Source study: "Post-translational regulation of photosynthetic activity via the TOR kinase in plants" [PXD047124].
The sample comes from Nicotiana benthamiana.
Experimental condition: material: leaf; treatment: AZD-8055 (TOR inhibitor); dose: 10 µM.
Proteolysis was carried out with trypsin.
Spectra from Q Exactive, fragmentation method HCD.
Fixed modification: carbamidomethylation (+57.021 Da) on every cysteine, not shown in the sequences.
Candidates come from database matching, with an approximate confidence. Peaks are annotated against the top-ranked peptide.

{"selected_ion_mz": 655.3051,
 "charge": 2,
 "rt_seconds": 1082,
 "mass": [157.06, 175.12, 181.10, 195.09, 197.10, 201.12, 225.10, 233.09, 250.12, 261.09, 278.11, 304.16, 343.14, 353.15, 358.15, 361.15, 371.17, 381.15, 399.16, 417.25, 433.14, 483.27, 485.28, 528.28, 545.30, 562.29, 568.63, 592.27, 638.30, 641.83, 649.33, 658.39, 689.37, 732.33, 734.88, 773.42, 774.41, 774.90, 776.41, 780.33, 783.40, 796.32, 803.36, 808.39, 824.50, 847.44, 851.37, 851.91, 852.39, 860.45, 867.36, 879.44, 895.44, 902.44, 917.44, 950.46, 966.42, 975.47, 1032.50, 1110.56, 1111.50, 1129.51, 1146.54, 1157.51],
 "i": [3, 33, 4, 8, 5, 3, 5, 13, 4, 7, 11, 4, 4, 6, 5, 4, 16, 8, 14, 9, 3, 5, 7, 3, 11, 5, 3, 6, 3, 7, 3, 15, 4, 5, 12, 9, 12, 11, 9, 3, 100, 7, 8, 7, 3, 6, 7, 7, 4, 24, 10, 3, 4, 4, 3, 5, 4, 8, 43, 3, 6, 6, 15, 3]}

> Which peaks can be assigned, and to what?
175.12: y1, 304.16: y2, 417.25: y3, 545.30: y4, 658.39: y5, 773.42: y6, 860.45: y7, 975.47: y8, 1032.50: y9, 1146.54: y10, 278.11: b2, 528.28: y4-NH3, 1129.51: y10-NH3, 261.09: b2-NH3, 433.14: b4-NH3, 250.12: a2

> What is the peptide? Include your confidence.
YNGDSDLQLER (99%)

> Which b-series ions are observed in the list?
b2.

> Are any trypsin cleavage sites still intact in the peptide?
No.

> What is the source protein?
Tubulin beta chain (LOC104240750, A0A1U7XPH3, Nicotiana sylvestris), residues 36 to 46; number of other genes with the same peptide: 3.